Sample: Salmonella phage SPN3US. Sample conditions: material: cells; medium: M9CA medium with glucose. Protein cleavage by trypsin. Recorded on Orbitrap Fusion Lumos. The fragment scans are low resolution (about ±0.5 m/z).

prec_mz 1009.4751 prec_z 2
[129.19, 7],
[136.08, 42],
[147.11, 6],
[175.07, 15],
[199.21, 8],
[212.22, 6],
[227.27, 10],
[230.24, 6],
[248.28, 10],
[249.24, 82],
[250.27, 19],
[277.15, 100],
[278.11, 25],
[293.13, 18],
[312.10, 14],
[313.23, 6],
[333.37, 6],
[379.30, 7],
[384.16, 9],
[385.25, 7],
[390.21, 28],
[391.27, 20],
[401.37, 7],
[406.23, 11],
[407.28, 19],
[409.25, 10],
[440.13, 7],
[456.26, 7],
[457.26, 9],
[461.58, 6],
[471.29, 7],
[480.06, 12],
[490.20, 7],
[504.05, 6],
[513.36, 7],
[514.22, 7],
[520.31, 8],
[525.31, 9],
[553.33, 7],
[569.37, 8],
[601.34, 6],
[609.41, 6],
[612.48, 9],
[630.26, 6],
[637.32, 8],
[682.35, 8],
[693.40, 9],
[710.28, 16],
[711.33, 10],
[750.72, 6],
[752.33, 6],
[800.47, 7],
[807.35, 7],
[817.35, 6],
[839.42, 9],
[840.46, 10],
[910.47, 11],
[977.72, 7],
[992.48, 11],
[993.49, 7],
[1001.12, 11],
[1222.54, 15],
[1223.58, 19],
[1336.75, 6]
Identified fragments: 147.11 = y1+, 248.28 = y2+, 379.30 = y3+, 609.41 = y5+, 710.28 = y6+, 839.42 = y7+, 910.47 = y8+, 1222.54 = y11+, 277.15 = b2+, 390.21 = b3+, 553.33 = b4+, 682.35 = b5+, 129.19 = y1-H2O+, 230.24 = y2-H2O+, 693.40 = y6-NH3+, 249.24 = a2+, 525.31 = a4+
Proposed peptide: YIIYENPNTAETETMTK (confidence 99%)
Formula: C88H136N20O32S; Calculated monoisotopic mass: 2016.9350 Da; Precursor mass error: +0.3 ppm; Bond coverage: 12 of 16; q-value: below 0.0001; Protein match: Uncharacterized protein (SPN3US_0170, G5DER3); Protein positions: 829-845; Measured neutral mass: 2016.936 Da; Order not fixed by the main ion series: Y1-I2, P7-T9, E13-T14